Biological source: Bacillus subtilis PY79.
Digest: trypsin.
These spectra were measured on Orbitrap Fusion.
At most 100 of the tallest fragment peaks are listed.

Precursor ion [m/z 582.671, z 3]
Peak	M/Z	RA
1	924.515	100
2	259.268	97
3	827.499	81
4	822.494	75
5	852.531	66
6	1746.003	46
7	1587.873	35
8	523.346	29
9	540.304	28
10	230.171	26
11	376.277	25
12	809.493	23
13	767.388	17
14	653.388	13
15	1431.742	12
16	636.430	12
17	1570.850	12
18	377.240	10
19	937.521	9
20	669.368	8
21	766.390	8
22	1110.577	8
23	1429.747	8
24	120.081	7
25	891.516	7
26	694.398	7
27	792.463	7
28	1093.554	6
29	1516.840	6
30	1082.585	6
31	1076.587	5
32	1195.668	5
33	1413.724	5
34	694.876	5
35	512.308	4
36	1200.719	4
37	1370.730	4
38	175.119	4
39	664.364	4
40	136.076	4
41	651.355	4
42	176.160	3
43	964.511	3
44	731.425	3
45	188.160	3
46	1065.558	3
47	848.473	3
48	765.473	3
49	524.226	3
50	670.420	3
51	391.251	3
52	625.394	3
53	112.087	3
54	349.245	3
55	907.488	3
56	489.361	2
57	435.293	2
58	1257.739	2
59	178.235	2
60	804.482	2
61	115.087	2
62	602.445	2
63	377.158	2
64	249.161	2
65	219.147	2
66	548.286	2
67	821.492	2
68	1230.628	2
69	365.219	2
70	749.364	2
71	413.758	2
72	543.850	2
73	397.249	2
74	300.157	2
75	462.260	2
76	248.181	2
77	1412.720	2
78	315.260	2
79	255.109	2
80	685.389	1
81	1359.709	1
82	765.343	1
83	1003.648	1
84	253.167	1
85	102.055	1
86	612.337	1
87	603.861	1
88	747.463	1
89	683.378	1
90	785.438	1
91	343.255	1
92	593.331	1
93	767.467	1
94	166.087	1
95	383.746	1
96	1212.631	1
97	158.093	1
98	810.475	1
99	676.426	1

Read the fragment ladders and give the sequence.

The 3+ precursor ion, m/z 582.671, has neutral mass 1744.991 Da.

y series, reading in from the C-terminus, initial value water plus a proton (19.018):
y1 376.277: +357.259 = K(+229.16)
y2 523.346: +147.069 = F
y3 636.430: +113.084 = L/I
y4 765.473: +129.043 = E
y5 822.494: +57.021 = G
y6 937.521: +115.027 = D
What remains between the final y ion and the whole peptide (MH+)? 808.48 = a gap that this step does not resolve

Here is the b series, read from the N-terminus and starting from a proton (1.007):
b1 377.240: +376.233 = F with the terminal +229.16
b2 540.304: +163.064 = Y
b3 653.388: +113.084 = L/I
b4 809.493: +156.105 = R
b5 924.515: +115.022 = D
b? 1110.577: +186.062 = a gap, perhaps W, or A + D, or E + G
b? 1370.730: +260.153 = a gap, perhaps F + L/I
How far from the last b ion to MH+ minus water? 357.26 = K(+229.16)

The matching peptide is (tmt)-FYIRDGEIFK(tmt); 1744.992 Da is its calculated mass. The ladders do not distinguish L from I.

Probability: 99%
Fragment assignments: y1 (376.277), y2 (523.346), y3 (636.430), y4 (765.473), y5 (822.494), y6 (937.521), y8²⁺ (603.861), y9²⁺ (685.389), b1 (377.240), b2 (540.304), b3 (653.388), b4 (809.493), b5 (924.515), b7 (1110.577), b8²⁺ (612.337), b9 (1370.730), y4-H2O (747.463), y5-H2O (804.482), y7-NH3 (1076.587), b4-NH3 (792.463), b5-NH3 (907.488), b6-NH3 (964.511), b7-NH3 (1093.554), a1 (349.245), a2 (512.308), a3 (625.394), a7 (1082.585), p (1746.003), int. GEI (300.157), int. YIRD (548.286), immonium E (102.055), immonium R-NH3 (112.087), immonium F (120.081), immonium Y (136.076), tag ion (230.171)